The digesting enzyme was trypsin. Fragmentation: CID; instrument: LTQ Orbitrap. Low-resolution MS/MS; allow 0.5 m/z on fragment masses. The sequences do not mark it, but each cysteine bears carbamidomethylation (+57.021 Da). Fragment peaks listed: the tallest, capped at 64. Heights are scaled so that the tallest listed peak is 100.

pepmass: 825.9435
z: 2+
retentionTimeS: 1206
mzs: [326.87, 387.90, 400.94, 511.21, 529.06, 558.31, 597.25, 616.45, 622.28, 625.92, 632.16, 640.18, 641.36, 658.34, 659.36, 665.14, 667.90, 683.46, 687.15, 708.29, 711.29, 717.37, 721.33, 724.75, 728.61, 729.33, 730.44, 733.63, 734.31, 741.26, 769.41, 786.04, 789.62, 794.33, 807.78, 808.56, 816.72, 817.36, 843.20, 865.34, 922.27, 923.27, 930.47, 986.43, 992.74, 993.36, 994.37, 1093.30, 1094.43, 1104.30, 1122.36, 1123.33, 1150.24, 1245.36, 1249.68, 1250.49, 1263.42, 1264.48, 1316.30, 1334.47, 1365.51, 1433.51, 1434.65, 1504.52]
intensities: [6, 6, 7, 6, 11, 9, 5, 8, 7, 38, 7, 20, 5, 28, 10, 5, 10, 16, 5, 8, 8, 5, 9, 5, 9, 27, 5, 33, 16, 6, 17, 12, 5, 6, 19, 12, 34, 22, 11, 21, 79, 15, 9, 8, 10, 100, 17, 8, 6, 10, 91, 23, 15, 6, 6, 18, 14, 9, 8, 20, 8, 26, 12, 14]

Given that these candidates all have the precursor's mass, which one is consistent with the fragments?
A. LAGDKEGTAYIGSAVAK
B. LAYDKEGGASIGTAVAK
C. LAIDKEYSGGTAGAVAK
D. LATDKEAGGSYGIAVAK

LATDKEAGGSYGIAVAK, candidate D. Count the b and y ions that match: 12 for A, 13 for B, 10 for C and 30 for D.

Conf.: 0.99
Fragment matches: 400.94 = b4, 511.21 = b5-H2O, 529.06 = b5, 558.31 = y6, 625.92 = y13^2, 632.16 = b13^2, 640.18 = b6-H2O, 641.36 = b6-H2O M+1, 683.46 = y14^2, 711.29 = b7-H2O, 717.37 = b15^2, 721.33 = y7, 724.75 = y15-H2O^2, 729.33 = b7, 730.44 = b7 M+1, 733.63 = y15^2, 769.41 = y16^2, 816.72 = p-H2O^2, 843.20 = b9, 865.34 = y9, 922.27 = y10, 923.27 = y10 M+1, 993.36 = y11, 994.37 = y11 M+1, 1093.30 = b11, 1094.43 = b11 M+1, 1104.30 = y12-H2O, 1122.36 = y12, 1123.33 = y12 M+1, 1150.24 = b12, 1245.36 = b13-H2O, 1250.49 = y13, 1263.42 = b13, 1264.48 = b13 M+1, 1334.47 = b14, 1365.51 = y14, 1433.51 = b15, 1434.65 = b15 M+1, 1504.52 = b16